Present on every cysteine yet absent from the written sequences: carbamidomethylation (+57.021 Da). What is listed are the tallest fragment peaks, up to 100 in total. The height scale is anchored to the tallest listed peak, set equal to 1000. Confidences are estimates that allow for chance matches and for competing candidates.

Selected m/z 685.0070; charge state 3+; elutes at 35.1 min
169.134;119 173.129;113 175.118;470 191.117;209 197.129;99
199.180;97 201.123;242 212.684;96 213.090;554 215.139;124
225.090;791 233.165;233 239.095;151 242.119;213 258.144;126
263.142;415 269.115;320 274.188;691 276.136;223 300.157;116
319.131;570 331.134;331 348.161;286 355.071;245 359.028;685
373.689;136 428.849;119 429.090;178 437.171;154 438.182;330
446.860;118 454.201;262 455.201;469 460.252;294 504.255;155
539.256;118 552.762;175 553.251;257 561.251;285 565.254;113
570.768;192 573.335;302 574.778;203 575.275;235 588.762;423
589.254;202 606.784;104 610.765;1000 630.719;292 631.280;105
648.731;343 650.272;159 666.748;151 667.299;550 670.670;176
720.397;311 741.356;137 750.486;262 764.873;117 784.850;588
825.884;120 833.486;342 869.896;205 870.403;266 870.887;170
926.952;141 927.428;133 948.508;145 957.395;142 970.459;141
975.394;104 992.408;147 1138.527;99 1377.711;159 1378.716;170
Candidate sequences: {"AFGIHPLTTEDIFLGEVR with a calcium ion in place of two protons (+37.947 Da) (unlocalised)": "fairly high"}
Precursor neutral mass: 2051.999 Da
Fragment ions:
610.77  b11^2+
274.19  y2
667.30  b12^2+
175.12  y1
833.49  y7
720.40  y6
573.34  y5
460.25  y4
553.25  b10^2+
276.14  b3
191.12  a2
948.51  y8
825.88  b15^2+
300.16  int LGE

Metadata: The biological material was derived from Saccharomyces cerevisiae. The proteins underwent trypsin digestion. Spectra from Q Exactive HF, fragmentation method HCD.